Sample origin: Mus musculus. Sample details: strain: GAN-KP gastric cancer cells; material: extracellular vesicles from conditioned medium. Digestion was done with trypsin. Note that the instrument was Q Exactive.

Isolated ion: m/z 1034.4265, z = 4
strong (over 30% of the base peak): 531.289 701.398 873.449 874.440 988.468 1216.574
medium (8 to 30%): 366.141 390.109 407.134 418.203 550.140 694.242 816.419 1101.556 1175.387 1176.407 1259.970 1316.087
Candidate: C(cam)DNC(cam)PYNHNPDQADTDKNGEGDAC(cam)AVDIDGDGILNER (fairly high, 90%)
PTMs: carbamidomethylation on C1, carbamidomethylation on C4 and carbamidomethylation on C24
Elemental formula: C163H248N52O69S3
Monoisotopic mass: 4133.6658 Da
Bonds covered: 12 of 36
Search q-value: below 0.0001
From protein: Thrombospondin-1 (Thbs1, P35441)
Location: 774-810
Stretches of unproven order: C1-N3, P5-N9, P10-D11, Q12-V26, G32-I33, N35-R37
Assignments:
- 418.203: y3
- 531.289: y4
- 701.398: y6
- 816.419: y7
- 873.449: y8
- 988.468: y9
- 1101.556: y10
- 1216.574: y11
- 390.109: b3
- 550.140: b4
- 1175.387: b9
- 694.242: b11²⁺